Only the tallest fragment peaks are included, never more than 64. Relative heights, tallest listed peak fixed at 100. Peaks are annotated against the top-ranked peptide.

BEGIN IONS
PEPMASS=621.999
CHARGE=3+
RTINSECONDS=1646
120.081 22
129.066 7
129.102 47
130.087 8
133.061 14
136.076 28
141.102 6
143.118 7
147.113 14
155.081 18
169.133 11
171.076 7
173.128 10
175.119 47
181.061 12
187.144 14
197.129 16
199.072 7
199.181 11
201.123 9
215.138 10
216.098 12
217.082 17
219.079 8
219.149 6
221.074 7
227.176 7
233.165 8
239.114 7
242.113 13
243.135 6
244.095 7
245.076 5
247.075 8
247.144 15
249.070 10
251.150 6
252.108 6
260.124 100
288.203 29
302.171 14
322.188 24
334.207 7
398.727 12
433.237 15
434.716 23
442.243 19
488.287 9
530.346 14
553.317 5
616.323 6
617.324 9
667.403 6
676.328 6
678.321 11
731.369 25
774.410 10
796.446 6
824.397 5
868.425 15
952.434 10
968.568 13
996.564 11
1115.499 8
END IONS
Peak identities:
y1+ 175.119
y6+ 731.369
y7++ 434.716
imm. F 120.081
b7++ 442.243
y7+ 868.425
b7-H2O++ 433.237
b4+ 530.346
a8+ 968.568
b6++ 398.727
b8+ 996.564
y5+ 617.324
y4+ 488.287
b5++ 334.207
b5+ 667.403
precursor-NH3+++ 616.323
b6+ 796.446
Top hit: RLFLHESIHNEVVDR
Estimated probability: 99%
Chemical formula: C82H130N26O24
Bond coverage: 9 of 14
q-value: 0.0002
Organism: Mus musculus
Neutral mass: 1862.975 Da

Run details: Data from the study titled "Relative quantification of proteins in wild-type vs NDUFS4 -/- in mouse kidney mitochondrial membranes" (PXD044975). This sample is of Mus musculus origin. Sample conditions: material: kidney mitochondrial membranes; genotype: wild type; health: healthy; time: age 4-5 weeks. Peptides were generated by digestion with trypsin. The spectra come from Q Exactive HF, and fragmentation was by HCD.